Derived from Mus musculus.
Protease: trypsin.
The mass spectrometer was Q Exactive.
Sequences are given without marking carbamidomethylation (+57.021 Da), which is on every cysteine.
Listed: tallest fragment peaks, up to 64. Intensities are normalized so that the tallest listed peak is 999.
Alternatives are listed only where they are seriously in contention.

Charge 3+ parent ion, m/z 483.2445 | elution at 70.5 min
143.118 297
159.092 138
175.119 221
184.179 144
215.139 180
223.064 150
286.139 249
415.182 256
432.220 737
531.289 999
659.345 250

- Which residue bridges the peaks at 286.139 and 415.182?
  For a gap of 129.043, the match is glutamate (E), with residue mass 129.043.

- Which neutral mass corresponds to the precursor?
  1446.712 Da, calculated as (m/z − 1.00728) × 3.

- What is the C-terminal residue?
  R, that is, arginine.

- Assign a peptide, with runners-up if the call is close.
  DGIEINFQVQER (0.99)

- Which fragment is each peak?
  y1 = 175.119, y3 = 432.220, y4 = 531.289, y5 = 659.345, b3 = 286.139, b4 = 415.182